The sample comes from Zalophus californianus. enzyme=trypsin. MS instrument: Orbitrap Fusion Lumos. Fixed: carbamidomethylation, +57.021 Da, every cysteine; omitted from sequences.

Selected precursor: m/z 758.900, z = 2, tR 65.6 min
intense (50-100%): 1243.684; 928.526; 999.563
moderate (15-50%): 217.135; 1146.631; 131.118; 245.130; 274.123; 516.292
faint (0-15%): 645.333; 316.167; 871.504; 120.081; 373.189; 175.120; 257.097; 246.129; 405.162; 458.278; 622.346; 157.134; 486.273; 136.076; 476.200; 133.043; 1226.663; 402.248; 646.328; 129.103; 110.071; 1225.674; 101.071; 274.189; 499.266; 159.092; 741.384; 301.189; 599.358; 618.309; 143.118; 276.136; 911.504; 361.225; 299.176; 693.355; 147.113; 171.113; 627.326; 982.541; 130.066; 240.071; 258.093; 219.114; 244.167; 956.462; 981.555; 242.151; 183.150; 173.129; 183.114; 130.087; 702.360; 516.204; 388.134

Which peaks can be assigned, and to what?
175.120 is y1 +R, 274.189 is y2 +V, 402.248 is y4 +GA, 516.292 is y5 +N, 645.333 is y6 +E, 871.504 is y8 +IL, 928.526 is y9 +G, 999.563 is y10 +A, 1146.631 is y11 +F, 1243.684 is y12 +P, 622.346 is y12(2+), 702.360 is y13(2+) +C, 274.123 is b2 +IC, 499.266 is y5-NH3, 627.326 is y6-H2O, 911.504 is y9-NH3, 981.555 is y10-H2O, 982.541 is y10-NH3, 1225.674 is y12-H2O, 1226.663 is y12-NH3, 693.355 is y13-H2O(2+), 741.384 is b7-H2O, 246.129 is a2, 143.118 is int. GI-CO, 171.113 is int. GI, 217.135 is int. PF-CO, 219.114 is int. FA, 242.151 is int. AGI, 245.130 is int. PF, 258.093 is int. CP, 276.136 is int. FAG, 316.167 is int. PFA, 373.189 is int. PFAG, 405.162 is int. CPF, 476.200 is int. CPFA, 486.273 is int. PFAGI, 599.358 is int. PFAGIL, 120.081 is immonium F, 133.043 is immonium C(cam)

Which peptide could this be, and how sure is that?
ICPFAGILENGAVR
Reliability: 99%

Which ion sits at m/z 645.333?
Ion y6 is the peak at m/z 645.333: the last 6 residues (ENGAVR), charge 1+.